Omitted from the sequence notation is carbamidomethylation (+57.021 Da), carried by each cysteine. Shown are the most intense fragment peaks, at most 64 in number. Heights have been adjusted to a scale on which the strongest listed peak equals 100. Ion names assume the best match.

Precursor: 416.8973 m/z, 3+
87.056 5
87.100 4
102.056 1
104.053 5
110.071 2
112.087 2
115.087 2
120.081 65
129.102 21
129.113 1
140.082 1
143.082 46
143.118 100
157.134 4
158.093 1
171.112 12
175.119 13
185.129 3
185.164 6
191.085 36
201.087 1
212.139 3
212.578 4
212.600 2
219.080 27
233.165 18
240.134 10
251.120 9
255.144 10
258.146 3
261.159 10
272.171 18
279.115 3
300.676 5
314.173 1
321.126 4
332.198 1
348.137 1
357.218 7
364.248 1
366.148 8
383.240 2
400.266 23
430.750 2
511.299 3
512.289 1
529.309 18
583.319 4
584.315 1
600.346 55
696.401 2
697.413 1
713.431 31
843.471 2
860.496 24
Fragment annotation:
| m/z | ion |
|---|---|
| 175.119 | y(1)+ |
| 272.171 | y(2)+ |
| 400.266 | y(3)+ |
| 529.309 | y(4)+ |
| 600.346 | y(5)+ |
| 300.676 | y(5)++ |
| 713.431 | y(6)+ |
| 357.218 | y(6)++ |
| 860.496 | y(7)+ |
| 430.750 | y(7)++ |
| 171.112 | b(2)+ |
| 258.146 | b(3)+ |
| 158.093 | y(1)-NH3+ |
| 255.144 | y(2)-NH3+ |
| 383.240 | y(3)-NH3+ |
| 511.299 | y(4)-H2O+ |
| 583.319 | y(5)-NH3+ |
| 696.401 | y(6)-NH3+ |
| 843.471 | y(7)-NH3+ |
| 240.134 | b(3)-H2O+ |
| 143.118 | a(2)+ |
| 157.134 | int. LA-CO |
| 185.129 | int. LA |
| 191.085 | int. SM-CO |
| 201.087 | int. AE |
| 219.080 | int. SM |
| 233.165 | int. FL-CO |
| 251.120 | int. MF-CO |
| 261.159 | int. FL |
| 279.115 | int. MF |
| 314.173 | int. LAE |
| 332.198 | int. FLA |
| 348.137 | int. SMF-H2O |
| 366.148 | int. SMF |
| 102.056 | Imm-E |
| 104.053 | Imm-M |
| 112.087 | Imm-R-NH3 |
| 120.081 | Imm-F |
| 129.113 | Imm-R |
Peptide: GLSMFLAEKPR, 50%; or GLSMFIAEKPR, 50%
Mass alone cannot separate the I and L versions.

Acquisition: The analysed material came from Hyphomicrobium sp. MC8b. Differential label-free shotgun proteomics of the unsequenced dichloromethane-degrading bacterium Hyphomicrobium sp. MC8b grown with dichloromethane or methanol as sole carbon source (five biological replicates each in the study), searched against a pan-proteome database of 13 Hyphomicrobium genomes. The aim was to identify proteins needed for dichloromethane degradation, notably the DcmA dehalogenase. Sample conditions: strain: MC8b; material: cells; medium: mineral minimal medium; time: exponential phase; genome: PRJEB40967. Cleavage enzyme: trypsin. The instrument in this experiment was Q Exactive HF.